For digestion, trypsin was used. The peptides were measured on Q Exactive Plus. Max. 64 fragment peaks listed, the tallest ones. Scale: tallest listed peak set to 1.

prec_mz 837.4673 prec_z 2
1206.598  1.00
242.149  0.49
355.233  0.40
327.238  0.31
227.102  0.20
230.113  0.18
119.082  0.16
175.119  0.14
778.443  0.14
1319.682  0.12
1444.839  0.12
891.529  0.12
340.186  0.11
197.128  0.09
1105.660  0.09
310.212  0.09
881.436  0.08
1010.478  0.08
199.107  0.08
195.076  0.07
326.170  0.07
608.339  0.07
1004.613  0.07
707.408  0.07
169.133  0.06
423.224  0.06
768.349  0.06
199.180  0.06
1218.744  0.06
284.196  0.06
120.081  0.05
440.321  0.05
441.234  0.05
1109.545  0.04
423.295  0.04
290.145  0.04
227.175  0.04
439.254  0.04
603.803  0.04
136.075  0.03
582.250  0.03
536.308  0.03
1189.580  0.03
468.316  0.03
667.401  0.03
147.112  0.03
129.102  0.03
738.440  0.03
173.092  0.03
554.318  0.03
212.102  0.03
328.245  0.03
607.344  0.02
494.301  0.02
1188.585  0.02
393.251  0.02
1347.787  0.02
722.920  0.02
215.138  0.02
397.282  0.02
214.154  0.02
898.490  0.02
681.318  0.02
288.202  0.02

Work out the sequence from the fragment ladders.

For the precursor at m/z 837.4673 in charge state 2+, the neutral mass is 1672.920 Da.

y series, C-terminal end first, starting from the mass of water plus a proton (19.018):
y1 175.119: +156.101 = R
y2 290.145: +115.026 = D
y4 582.250: +292.105 = possibly E + Y (order not shown)
y5 681.318: +99.068 = V
y6 768.349: +87.031 = S
y7 881.436: +113.087 = L/I
y8 1010.478: +129.042 = E
y9 1109.545: +99.067 = V
y10 1206.598: +97.053 = P
y11 1319.682: +113.084 = L/I
Gap from the last y ion to MH+: 354.25 = a stretch of undetermined residues

Reading from the N-terminal end, the b series starts at a proton (1.007):
b 242.149: +241.142 = possibly L/I + Q (order not shown)
b 355.233: +113.084 = L/I
b 468.316: +113.083 = L/I

Reading, N- to C-terminus: {241.142}LLPVELSV{292.105}DR (unresolved stretches are given as masses). Leu and Ile weigh the same, so both are written L.

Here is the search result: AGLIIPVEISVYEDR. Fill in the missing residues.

The gap of 241.142 is AGL, calculated 241.143.
The gap of 292.105 is YE, calculated 292.106.
Calculated mass 1672.904 Da; observed 1672.920 Da.

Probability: 90%
Peak assignments:
imm. Y: 136.075
internal PV-CO: 169.133
y1: 175.119
internal PV: 197.128
internal LI-CO: 199.180
a3: 214.154
internal LI: 227.175
b3: 242.149
internal GLI: 284.196
y2: 290.145
internal IPV: 310.212
internal PVE: 326.170
a4: 327.238
b4: 355.233
internal GLII: 397.282
internal IIPV: 423.295
internal IPVE: 439.254
a5: 440.321
b5: 468.316
y4: 582.250
y10 2+: 603.803
y5: 681.318
y6: 768.349
y7: 881.436
y8: 1010.478
y9: 1109.545
y10-H2O: 1188.585
y10-NH3: 1189.580
y10: 1206.598
y11: 1319.682